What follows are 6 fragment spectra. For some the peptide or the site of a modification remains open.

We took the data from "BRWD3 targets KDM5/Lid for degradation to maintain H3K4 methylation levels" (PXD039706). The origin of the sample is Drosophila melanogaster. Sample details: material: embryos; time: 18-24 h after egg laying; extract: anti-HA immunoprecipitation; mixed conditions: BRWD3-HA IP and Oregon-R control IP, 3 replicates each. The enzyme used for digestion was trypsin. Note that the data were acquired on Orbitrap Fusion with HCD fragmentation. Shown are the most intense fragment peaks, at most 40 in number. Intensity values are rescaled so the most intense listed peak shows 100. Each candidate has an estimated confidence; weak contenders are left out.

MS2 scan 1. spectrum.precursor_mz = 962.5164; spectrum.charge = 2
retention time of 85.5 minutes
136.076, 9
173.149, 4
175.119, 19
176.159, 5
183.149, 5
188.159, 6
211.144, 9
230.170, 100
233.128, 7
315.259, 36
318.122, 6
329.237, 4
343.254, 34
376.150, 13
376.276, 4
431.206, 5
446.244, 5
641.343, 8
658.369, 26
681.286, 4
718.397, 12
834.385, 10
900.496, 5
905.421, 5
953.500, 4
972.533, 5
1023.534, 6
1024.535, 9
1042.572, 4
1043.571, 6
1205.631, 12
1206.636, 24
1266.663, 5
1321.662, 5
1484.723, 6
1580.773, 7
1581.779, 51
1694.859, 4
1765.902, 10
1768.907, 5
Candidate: [+229.1629]-LPYDYAALEPIIC[+57.0215]R picked at isotope +1 (highly likely, 90%)
Formula: C86[13C]4H140N19[15N]O24S | Order taken from the database: P2-D4, L8-E9, P10-C13
Ion assignments:
175.12 → y1
658.37 → y5
900.50 → y7
1042.57 → y9
1205.63 → y10
1580.77 → y13
343.25 → b1
718.40 → b4
1023.53 → b7
318.12 → y2-17
431.21 → y3-17
641.34 → y5-17
315.26 → a1
953.50 → parent-17(2+)
376.15 → internal PYD
681.29 → internal PYDYAA
136.08 → imm(Y)
230.17 → whole tag
1024.54 → b7 iso1
1043.57 → y9 iso1
1206.64 → y10 iso1
1581.78 → y13 iso1

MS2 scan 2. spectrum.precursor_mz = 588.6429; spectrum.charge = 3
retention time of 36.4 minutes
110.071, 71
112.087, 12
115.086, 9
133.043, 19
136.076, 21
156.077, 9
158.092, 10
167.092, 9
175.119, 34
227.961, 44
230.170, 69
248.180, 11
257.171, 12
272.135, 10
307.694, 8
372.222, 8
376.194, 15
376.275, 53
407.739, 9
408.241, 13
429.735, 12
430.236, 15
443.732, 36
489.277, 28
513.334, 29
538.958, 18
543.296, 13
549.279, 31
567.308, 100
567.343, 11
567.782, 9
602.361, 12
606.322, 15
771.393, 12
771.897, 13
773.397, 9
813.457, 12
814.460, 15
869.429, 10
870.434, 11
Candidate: [+229.1629]-QRQEDM[+15.9949]QIISNR picked at isotope +1 (highly likely, 90%)
Formula: C68[13C]4H124N23[15N]O25S | Order taken from the database: Q1-D5, M6-Q7, S10-N11
Ion assignments:
175.12 → y1
376.19 → y3
489.28 → y4
602.36 → y5
443.73 → b5(2+)
158.09 → y1-17
272.14 → y2-17
813.46 → y7-64
869.43 → b5-17
112.09 → imm(R-17)
230.17 → whole tag
814.46 → y7-64 iso1
870.43 → b5-17 iso1

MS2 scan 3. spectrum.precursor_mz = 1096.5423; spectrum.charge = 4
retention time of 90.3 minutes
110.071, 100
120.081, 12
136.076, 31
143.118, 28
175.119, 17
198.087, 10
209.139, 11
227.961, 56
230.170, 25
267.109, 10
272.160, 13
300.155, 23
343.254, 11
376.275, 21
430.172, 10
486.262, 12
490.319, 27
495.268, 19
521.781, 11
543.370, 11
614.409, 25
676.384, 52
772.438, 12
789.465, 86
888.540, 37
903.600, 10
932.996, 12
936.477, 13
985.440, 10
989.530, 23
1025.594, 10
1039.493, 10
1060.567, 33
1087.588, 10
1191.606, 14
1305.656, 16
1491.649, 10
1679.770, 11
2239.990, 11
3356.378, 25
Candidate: [+229.1629]-LSLAC[+57.0215]GGTAMNSFDDLQEEHLGYAGVVYEHVLGENK[+229.1629] picked at isotope +1 (highly likely, 85%)
Formula: C186[13C]8H299N47[15N]2O62S2 | Order taken from the database: S2-L3, C5-T8, S12-E29, G33-E34
Ion assignments:
376.28 → y1
490.32 → y2
676.38 → y4
789.47 → y5
888.54 → y6
1025.59 → y7
343.25 → b1
543.37 → b3
614.41 → b4
989.53 → b8
1060.57 → b9
1191.61 → b10
1305.66 → b11
772.44 → y5-17
267.11 → internal EH
272.16 → internal SLA
300.16 → internal LGE
430.17 → internal YEH
110.07 → imm(H)
120.08 → imm(F)
136.08 → imm(Y)
230.17 → whole tag

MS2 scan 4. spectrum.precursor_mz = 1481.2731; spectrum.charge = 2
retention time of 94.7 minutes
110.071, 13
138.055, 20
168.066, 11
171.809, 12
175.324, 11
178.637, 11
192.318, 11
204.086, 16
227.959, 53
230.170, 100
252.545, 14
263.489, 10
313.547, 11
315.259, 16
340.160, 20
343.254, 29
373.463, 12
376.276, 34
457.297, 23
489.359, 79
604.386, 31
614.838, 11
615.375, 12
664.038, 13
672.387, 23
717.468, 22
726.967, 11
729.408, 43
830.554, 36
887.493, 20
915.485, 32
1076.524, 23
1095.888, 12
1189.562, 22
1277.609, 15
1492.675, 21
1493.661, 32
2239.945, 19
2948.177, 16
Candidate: [+229.1629]-LNTNGWC[+57.0215]GGSSEPGANWILIDLK[+229.1629] picked at isotope +1 (almost certain, 99%)
Formula: C126[13C]8H208N32[15N]2O39S | Order taken from the database: T3-N4, C7-G9, S10-E12, P13-I18
Ion assignments:
376.28 → y1
489.36 → y2
604.39 → y3
717.47 → y4
830.55 → y5
343.25 → b1
457.30 → b2
672.39 → b4
729.41 → b5
915.49 → b6
1189.56 → b9
1492.68 → b12
315.26 → a1
887.49 → a6
340.16 → internal PGAN
230.17 → whole tag

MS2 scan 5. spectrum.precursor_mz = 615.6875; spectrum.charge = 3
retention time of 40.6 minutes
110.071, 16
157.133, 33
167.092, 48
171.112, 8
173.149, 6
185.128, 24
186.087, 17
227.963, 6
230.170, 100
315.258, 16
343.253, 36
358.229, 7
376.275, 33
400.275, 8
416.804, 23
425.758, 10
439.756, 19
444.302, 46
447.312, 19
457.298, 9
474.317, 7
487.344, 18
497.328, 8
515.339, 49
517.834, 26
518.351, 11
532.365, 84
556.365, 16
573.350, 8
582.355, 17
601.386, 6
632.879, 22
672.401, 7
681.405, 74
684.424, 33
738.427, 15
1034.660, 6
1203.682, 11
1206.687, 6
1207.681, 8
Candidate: ALGQNPTESDVK[+229.1629]K[+229.1629] (almost certain, 99%)
Formula: C74[13C]8H139N19[15N]2O26 | Order taken from the database: A1-L2, G3-Q4, V11-K12
Ion assignments:
376.28 → y1
416.80 → y3(2+)
474.32 → y4(2+)
1034.66 → y5
517.83 → y5(2+)
582.36 → y6(2+)
632.88 → y7(2+)
681.41 → y8(2+)
738.43 → y9(2+)
185.13 → b2
573.35 → y6-18(2+)
672.40 → y8-18(2+)
157.13 → a2
230.17 → whole tag

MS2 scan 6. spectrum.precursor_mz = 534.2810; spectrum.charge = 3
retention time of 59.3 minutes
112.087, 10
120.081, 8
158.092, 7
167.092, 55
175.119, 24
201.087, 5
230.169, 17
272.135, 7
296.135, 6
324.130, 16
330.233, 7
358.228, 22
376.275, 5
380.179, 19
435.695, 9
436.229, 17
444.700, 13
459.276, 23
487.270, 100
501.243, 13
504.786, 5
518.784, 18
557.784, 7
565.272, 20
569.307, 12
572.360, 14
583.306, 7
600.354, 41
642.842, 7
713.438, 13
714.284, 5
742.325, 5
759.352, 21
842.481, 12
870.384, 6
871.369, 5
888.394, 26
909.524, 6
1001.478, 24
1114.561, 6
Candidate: [+229.1629]-GAEILEH[+57.0215]EFNR (more likely than not, 75%)
Ion assignments:
175.12 → y1
436.23 → y3
565.27 → y4
759.35 → y5
380.18 → y5(2+)
888.39 → y6
444.70 → y6(2+)
1001.48 → y7
501.24 → y7(2+)
1114.56 → y8
557.78 → y8(2+)
358.23 → b2
487.27 → b3
600.35 → b4
713.44 → b5
842.48 → b6
518.78 → b7(2+)
583.31 → b8(2+)
158.09 → y1-17
272.14 → y2-17
742.33 → y5-17
870.38 → y6-18
871.37 → y6-17
435.70 → y6-18(2+)
330.23 → a2
459.28 → a3
572.36 → a4
201.09 → internal AE
296.14 → internal EH[+57.0215]-28
324.13 → internal EH[+57.0215]
112.09 → imm(R-17)
120.08 → imm(F)
230.17 → whole tag